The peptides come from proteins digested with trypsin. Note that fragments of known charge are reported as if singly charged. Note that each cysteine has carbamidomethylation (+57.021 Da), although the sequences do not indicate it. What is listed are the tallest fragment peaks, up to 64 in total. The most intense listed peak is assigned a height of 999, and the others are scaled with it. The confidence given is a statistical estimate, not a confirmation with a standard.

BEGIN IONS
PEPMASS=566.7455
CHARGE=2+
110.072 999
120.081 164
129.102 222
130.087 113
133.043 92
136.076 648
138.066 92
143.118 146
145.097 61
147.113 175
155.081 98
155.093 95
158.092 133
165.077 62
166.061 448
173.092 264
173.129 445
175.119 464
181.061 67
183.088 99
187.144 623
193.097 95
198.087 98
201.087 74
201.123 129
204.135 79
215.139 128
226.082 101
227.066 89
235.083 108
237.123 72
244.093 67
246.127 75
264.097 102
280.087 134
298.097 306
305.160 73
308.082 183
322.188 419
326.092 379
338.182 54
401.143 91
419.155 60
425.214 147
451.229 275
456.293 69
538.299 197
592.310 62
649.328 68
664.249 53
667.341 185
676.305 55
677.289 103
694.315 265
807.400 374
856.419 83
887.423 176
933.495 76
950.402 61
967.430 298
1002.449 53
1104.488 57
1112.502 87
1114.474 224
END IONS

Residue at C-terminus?
It is arginine (R).

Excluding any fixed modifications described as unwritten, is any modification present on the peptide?
Yes, the following: formylation on the N-terminus.

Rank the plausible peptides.
[Formyl]-HCIQDEFR, 0.90

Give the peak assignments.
{"H immonium": 110.072, "F immonium": 120.081, "C(cam) immonium": 133.043, "a1+": 138.066, "y1-NH3+": 158.092, "b1+": 166.061, "y1+": 175.119, "int QD": 244.093, "a2+": 298.097, "y2-NH3+": 305.160, "b2-H2O+": 308.082, "y2+": 322.188, "b2+": 326.092, "y3+": 451.229, "b5-H2O+": 664.249, "y5-H2O+": 676.305, "y5-NH3+": 677.289, "y5+": 694.315, "y6+": 807.400, "y7-NH3+": 950.402, "y7+": 967.430}

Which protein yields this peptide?
Phenoloxidase-activating factor 2 (LOC118278218, A0A9R0ERK7, Spodoptera frugiperda), residues 80 to 87.

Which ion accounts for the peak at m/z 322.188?
m/z 322.188 represents y2+, namely the last 2 residues (FR), charge 1+.